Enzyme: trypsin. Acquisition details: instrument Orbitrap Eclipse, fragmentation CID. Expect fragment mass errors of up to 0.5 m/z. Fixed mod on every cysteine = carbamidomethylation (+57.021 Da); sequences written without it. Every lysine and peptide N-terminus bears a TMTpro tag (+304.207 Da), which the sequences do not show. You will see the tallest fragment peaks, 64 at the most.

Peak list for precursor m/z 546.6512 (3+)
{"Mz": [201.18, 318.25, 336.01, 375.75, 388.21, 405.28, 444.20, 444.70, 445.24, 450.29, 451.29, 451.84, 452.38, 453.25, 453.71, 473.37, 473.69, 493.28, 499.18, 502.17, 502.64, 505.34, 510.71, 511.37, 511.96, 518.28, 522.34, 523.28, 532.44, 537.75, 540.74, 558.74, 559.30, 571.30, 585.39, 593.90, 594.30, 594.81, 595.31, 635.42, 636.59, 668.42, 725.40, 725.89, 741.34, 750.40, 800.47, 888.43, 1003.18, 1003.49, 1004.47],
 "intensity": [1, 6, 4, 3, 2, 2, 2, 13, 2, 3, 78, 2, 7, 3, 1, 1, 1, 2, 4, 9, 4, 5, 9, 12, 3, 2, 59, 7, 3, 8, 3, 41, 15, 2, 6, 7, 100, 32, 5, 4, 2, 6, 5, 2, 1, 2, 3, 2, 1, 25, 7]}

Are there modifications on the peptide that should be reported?
Nope.

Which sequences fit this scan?
TVYGYDLAK 99%

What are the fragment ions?
451.29 y1; 522.34 y2; 635.42 y3; 318.25 y3++; 750.40 y4; 375.75 y4++; 668.42 b3; 725.40 b4; 888.43 b5; 444.70 b5++; 1003.49 b6; 502.17 b6++; 558.74 b7++; 594.30 b8++; 493.28 b6-H2O++; 585.39 b8-H2O++; 523.28 y2 isotope; 636.59 y3 isotope; 1004.47 b6 isotope

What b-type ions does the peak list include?
b3, b4, b5, b6, b7 and b8.

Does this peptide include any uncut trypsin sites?
No missed sites.

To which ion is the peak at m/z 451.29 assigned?
m/z 451.29 is identified as y1, representing the last residue (K), charge 1+.